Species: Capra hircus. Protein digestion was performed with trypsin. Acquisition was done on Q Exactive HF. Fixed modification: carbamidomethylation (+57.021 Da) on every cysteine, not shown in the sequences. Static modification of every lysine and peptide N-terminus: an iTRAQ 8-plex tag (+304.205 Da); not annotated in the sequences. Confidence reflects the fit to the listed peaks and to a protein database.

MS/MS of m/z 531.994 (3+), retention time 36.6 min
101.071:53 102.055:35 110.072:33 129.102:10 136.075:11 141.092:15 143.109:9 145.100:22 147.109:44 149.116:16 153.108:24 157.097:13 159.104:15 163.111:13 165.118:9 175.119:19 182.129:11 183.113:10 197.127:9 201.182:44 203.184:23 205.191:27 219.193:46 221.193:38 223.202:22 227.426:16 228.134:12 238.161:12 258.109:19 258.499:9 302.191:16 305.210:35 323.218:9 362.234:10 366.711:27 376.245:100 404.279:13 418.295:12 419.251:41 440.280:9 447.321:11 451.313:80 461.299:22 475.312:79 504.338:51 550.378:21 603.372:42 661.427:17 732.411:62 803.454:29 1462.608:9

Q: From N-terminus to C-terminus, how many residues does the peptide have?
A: Residues: 9.

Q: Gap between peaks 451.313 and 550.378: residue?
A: The gap comes to 99.065. The residue that fits is valine (V), residue mass 99.068.

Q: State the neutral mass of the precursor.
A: From (m/z − 1.00728) × 3 we get 1592.960 Da.

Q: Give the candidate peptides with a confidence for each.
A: AVQEAIQVK (confident, 99%)

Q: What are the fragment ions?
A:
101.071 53 imm(Q)
102.055 35 imm(E)
110.072 33 unassigned
129.102 10 unassigned
136.075 11 unassigned
141.092 15 unassigned
143.109 9 unassigned
145.100 22 unassigned
147.109 44 unassigned
149.116 16 unassigned
153.108 24 unassigned
157.097 13 unassigned
159.104 15 unassigned
163.111 13 unassigned
165.118 9 unassigned
175.119 19 unassigned
182.129 11 unassigned
183.113 10 unassigned
197.127 9 unassigned
201.182 44 unassigned
203.184 23 unassigned
205.191 27 unassigned
219.193 46 unassigned
221.193 38 unassigned
223.202 22 unassigned
227.426 16 unassigned
228.134 12 unassigned
238.161 12 unassigned
258.109 19 unassigned
258.499 9 unassigned
302.191 16 unassigned
305.210 35 cleaved tag
323.218 9 unassigned
362.234 10 unassigned
366.711 27 unassigned
376.245 100 b1
404.279 13 unassigned
418.295 12 unassigned
419.251 41 unassigned
440.280 9 unassigned
447.321 11 a2
451.313 80 y1
461.299 22 unassigned
475.312 79 b2
504.338 51 unassigned
550.378 21 y2
603.372 42 b3
661.427 17 unassigned
732.411 62 b4
803.454 29 b5
1462.608 9 unassigned

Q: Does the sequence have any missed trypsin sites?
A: None were missed.